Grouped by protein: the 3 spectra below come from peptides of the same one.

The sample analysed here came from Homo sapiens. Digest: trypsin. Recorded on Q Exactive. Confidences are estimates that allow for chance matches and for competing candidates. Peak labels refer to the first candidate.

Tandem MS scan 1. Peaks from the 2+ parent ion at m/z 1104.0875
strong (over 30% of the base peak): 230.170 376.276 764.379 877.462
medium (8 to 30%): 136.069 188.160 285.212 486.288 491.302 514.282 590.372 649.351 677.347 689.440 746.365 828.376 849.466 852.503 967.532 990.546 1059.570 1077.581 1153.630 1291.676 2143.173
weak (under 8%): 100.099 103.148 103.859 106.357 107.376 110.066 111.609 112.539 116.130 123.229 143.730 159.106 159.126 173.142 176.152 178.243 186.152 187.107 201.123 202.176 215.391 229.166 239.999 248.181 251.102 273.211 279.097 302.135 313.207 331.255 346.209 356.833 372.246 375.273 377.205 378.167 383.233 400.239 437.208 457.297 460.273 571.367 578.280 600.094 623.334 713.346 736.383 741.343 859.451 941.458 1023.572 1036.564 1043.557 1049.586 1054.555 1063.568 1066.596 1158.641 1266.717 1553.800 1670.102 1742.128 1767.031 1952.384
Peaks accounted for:
mz,ion
230.17,tag ion
376.28,y1
764.38,b5-CH4SO
877.46,b6-CH4SO
590.37,y3
990.55,b7-CH4SO
1291.68,b10-CH4SO
491.30,y2
852.50,y5
514.28,b3-CH4SO
677.35,b4-CH4SO
967.53,y6
1077.58,b8-CH4SO
1153.63,y8
828.38,b5
689.44,y4
941.46,b6
400.24,b2-CH4SO
1066.60,y7
1266.72,y9
741.34,b4
1553.80,b12-CH4SO
377.21,b1
578.28,b3
302.14,SVD internal
378.17,VDY internal
713.35,a4
Best match: (+229.16)-M(+15.99)SNYSLLSVDYVVDK(+229.16) - 99%

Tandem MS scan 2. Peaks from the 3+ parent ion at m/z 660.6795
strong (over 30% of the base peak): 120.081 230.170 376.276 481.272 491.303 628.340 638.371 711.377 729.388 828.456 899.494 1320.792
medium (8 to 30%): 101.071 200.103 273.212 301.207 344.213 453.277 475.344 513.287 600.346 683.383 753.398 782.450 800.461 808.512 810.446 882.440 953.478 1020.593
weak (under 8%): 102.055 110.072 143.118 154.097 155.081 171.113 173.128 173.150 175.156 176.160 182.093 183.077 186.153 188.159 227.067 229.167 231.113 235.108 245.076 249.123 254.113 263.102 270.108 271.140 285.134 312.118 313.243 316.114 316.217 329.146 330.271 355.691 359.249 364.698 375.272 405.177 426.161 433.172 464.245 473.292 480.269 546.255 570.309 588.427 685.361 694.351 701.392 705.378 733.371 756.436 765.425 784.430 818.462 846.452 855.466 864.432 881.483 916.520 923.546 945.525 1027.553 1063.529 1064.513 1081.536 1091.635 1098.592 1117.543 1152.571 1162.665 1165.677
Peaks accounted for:
mz,ion
711.38,b4-H2O
729.39,b4
120.08,immonium F
481.27,b2
376.28,y1
230.17,tag ion
628.34,b3
638.37,y3
828.46,b5
491.30,y2
899.49,b6
810.45,b5-H2O
453.28,a2
753.40,y4
344.21,b1
882.44,y5
953.48,y6
800.46,a5
200.10,AQ internal
600.35,a3
101.07,immonium Q
864.43,y5-H2O
701.39,a4
110.07,immonium H
1064.51,y7-NH3
235.11,DF-CO internal
102.06,immonium E
245.08,ED internal
171.11,VA internal
271.14,AQA internal
464.25,b2-NH3
1152.57,y8
316.11,AED internal
249.12,FT internal
231.11,FT-H2O internal
1063.53,y7-H2O
881.48,b6-H2O
1027.55,b7
1098.59,b8
227.07,ED-H2O internal
143.12,VA-CO internal
263.10,DF internal
1081.54,y7
359.25,y1-NH3
473.29,y2-H2O
316.22,a1
285.13,HF internal
329.15,QAE internal
Best match: (+229.16)-NHFTVAQAEDFDK(+229.16) - 99%

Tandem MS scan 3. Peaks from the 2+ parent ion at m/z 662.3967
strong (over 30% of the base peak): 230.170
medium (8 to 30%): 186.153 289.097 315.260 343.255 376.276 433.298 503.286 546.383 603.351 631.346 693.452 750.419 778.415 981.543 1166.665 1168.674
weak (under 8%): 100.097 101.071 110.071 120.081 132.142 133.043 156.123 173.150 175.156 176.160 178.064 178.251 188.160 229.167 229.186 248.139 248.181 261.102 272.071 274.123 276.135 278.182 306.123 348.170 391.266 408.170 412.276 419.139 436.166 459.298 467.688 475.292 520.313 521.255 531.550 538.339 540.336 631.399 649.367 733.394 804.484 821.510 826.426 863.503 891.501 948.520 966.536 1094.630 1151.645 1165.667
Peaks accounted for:
mz,ion
230.17,tag ion
315.26,a1
433.30,y2
631.35,b3
343.26,b1
778.42,b4
503.29,b2
750.42,a4
546.38,y3
289.10,C(+57.02)Q internal
603.35,a3
981.54,y6
693.45,y4
376.28,y1
891.50,b5
436.17,C(+57.02)QF internal
475.29,a2
133.04,immonium C(cam)
821.51,y5
863.50,a5
804.48,y5-NH3
948.52,b6
120.08,immonium F
276.14,QF internal
248.14,QF-CO internal
101.07,immonium Q
261.10,C(+57.02)Q-CO internal
Best match: (+229.16)-IC(+57.02)QFLGK(+229.16) - 99%

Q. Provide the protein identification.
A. Sulfotransferase 2A1 (SULT2A1, Q06520).

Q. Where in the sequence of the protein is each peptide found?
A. ICQFLGK (198-204), MSNYSLLSVDYVVDK (228-242), NHFTVAQAEDFDK (256-268).

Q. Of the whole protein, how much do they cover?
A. 35 of its 285 residues (12%).